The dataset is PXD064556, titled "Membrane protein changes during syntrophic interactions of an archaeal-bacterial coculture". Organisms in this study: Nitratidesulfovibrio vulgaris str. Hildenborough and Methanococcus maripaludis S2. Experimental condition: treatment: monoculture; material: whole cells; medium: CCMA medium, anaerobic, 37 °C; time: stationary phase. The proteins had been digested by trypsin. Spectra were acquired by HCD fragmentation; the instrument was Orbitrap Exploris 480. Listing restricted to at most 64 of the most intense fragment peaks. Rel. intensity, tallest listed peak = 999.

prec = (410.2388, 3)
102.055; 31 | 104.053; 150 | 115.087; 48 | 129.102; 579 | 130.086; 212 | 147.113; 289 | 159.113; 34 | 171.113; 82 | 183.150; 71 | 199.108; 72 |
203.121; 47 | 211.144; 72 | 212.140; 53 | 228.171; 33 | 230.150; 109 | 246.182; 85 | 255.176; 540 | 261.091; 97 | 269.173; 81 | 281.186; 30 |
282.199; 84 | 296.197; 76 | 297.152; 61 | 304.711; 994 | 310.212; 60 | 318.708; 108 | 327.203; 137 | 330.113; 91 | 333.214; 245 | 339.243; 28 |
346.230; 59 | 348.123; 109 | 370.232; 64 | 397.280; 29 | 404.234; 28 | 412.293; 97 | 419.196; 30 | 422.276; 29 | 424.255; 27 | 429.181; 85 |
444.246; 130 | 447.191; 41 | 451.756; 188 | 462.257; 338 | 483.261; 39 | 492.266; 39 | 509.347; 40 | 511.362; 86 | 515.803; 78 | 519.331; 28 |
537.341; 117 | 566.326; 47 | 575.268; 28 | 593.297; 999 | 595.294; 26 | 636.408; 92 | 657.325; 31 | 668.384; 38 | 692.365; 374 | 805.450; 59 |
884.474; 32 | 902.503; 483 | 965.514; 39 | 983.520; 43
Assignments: 147.113 (y1 +K), 246.182 (y2 +V), 333.214 (y3 +S), 462.257 (y4 +E), 593.297 (y5 +M), 297.152 (y5^2), 692.365 (y6 +V), 805.450 (y7 +L), 902.503 (y8 +P), 451.756 (y8^2), 515.803 (y9^2 +K), 566.326 (y10^2 +T), 199.108 (b2 +PT), 327.203 (b3 +K), 424.255 (b4 +P), 537.341 (b5 +L), 269.173 (b5^2), 636.408 (b6 +V), 318.708 (b6^2), 983.520 (b9 +MES), 492.266 (b9^2), 129.102 (y1-H2O), 130.086 (y1-NH3), 228.171 (y2-H2O), 444.246 (y4-H2O), 519.331 (b5-H2O), 965.514 (b9-H2O), 483.261 (b9-H2O^2), 171.113 (a2), 509.347 (a5), 404.234 (precursor-H2O^3), 183.150 (int. PL-CO), 211.144 (int. PL), 212.140 (int. TK-H2O), 230.150 (int. TK), 261.091 (int. ME), 310.212 (int. PLV), 330.113 (int. MES-H2O), 348.123 (int. MES), 447.191 (int. VMES), 657.325 (int. PLVMES), 102.055 (imm(E)), 104.053 (imm(M))
Top candidate: PTKPLVMESVK (99%)
Modified residues: none
Calculated mass: 1227.6897 Da
Intensity explained: 71%
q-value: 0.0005
Protein: Elongation factor 1-alpha (tuf, Q6LXI1)
Taxon: Methanococcus maripaludis
Precursor neutral mass: 1227.695 Da
Specificity: one end was not made by the enzyme
Order taken from the database: none